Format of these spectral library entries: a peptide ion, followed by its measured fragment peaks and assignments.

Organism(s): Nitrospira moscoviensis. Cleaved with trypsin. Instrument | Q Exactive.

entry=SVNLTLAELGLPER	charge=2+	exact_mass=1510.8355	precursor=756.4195
Peak	m/e	int	ion
1	1211.674	14
2	1173.336	12
3	1099.601	25
4	1098.611	68	y10
5	1067.553	12
6	997.558	38	y9
7	884.480	82	y8
8	813.439	36	y7
9	777.308	15
10	712.336	46
11	684.403	37	y6
12	627.207	13
13	617.786	12
14	571.318	47	y5
15	452.248	11
16	418.207	23
17	414.236	19	b4
18	401.214	37	y3
19	384.188	30	y3-NH3
20	374.327	11
21	322.139	35
22	311.170	17
23	303.178	11
24	301.147	52	b3
25	301.004	15
26	272.172	24
27	255.144	100
28	255.118	20
29	233.165	12
30	228.134	13
31	226.118	12
32	219.149	20
33	215.139	17
34	212.140	14
35	211.143	10
36	209.033	17
37	201.123	25
38	200.140	18
39	199.181	16
40	198.087	12
41	187.108	40	b2
42	185.166	17
43	183.113	16
44	175.118	71	y1
45	173.093	10
46	159.111	50	a2
47	153.576	17
48	140.696	10
49	138.409	10
50	136.075	58
51	133.043	17
52	132.996	9
53	129.102	11
54	122.551	9
55	120.080	53
56	112.782	9
57	112.087	16	R-NH3 immonium
58	111.257	9
59	110.071	63
60	109.045	10
Chance of being right: 99%

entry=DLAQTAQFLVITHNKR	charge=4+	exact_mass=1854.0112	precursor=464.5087
Peak	m/e	int	ion
1	1007.919	4
2	980.595	6	y8
3	867.510	17	y7
4	864.357	3
5	768.446	25	y6
6	655.362	36	y5
7	619.855	10	y10-NH3++
8	564.341	9	y9++
9	554.314	15	y4
10	529.258	6	b5
11	511.246	5	b5-H2O
12	490.803	9	y8++
13	434.257	18	y7++
14	431.085	38
15	429.086	29
16	417.258	6	y3
17	413.243	3
18	389.215	5	QFL internal
19	384.725	11	y6++
20	383.191	4
21	361.024	100
22	359.027	41
23	355.071	5
24	352.530	3
25	343.019	7
26	341.013	5
27	328.184	14	y5++
28	301.149	8	AQT internal
29	300.157	4	b3
30	283.138	5	AQT-H2O internal
31	277.659	8	y4++
32	276.134	6
33	261.158	11
34	259.039	4
35	256.127	5
36	233.164	11
37	231.112	5
38	229.117	18	b2
39	226.118	3
40	225.041	14
41	223.063	36
42	213.158	10
43	201.123	65	a2
44	200.102	12
45	185.164	18
46	183.112	7
47	183.076	6
48	175.117	16	y1
49	169.049	5
50	167.054	10
51	166.048	3
52	159.091	6
53	156.101	4
54	153.576	3
55	149.044	4
56	136.075	6
57	133.064	7
58	129.101	4
59	129.065	5
Chance of being right: 99%